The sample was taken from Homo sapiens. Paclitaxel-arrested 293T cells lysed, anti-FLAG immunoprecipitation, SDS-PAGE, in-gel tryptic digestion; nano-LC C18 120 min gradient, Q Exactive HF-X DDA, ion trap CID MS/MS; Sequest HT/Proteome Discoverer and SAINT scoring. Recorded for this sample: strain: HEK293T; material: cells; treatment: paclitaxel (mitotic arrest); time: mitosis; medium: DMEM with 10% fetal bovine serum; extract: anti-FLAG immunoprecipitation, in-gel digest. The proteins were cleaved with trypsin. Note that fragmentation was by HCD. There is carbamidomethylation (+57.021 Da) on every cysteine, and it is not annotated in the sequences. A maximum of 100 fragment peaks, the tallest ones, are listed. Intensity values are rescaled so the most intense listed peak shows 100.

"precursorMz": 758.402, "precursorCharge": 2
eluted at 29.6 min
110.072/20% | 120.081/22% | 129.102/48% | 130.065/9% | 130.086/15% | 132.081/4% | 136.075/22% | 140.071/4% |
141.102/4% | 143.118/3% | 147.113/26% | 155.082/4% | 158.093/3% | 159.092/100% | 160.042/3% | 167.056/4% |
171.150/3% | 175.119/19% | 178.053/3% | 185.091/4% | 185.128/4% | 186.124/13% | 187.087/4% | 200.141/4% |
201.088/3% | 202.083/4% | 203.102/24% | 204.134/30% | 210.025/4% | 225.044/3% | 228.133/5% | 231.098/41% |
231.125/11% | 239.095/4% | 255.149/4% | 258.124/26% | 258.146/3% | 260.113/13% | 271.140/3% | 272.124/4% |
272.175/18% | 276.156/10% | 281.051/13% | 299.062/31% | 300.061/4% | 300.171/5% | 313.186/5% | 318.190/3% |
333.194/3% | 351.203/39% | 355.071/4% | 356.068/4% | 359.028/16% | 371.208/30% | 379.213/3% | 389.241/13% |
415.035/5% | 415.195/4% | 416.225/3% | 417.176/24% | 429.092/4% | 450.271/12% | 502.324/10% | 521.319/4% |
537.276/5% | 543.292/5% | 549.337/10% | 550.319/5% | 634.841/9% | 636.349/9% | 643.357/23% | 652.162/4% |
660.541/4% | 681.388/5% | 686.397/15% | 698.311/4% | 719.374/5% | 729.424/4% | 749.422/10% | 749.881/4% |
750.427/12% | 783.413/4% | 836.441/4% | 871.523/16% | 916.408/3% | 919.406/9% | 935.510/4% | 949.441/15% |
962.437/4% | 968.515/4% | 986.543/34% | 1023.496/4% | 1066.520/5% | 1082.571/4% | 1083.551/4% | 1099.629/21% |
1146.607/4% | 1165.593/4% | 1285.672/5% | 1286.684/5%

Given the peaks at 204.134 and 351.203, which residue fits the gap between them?
Delta = 147.069; match: phenylalanine (F) (residue mass 147.068).

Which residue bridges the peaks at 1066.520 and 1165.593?
Gap 99.073: valine (V), residue mass 99.068.

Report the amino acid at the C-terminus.
That is lysine (K).

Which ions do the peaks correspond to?
imm(H): 110.072
imm(F): 120.081
y1-H2O: 129.102
y1-NH3: 130.086
y1: 147.113
imm(W): 159.092
y2-H2O: 186.124
a2: 203.102
y2: 204.134
b2: 231.098
internal WL-CO: 272.175
internal WL: 300.171
y3-H2O: 333.194
y3: 351.203
internal WLD: 415.195
b3: 417.176
y4: 450.271
y5: 549.337
y10(2+): 550.319
y11-NH3(2+): 634.841
y11(2+): 643.357
y6: 686.397
p-NH3(2+): 749.881
y8: 871.523
b8-H2O: 949.441
y9: 986.543
b9: 1066.520
y10: 1099.629
b10: 1165.593

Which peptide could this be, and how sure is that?
TEWLDGKHVVFGK [0.99]

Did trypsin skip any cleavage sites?
n = 1; after K7.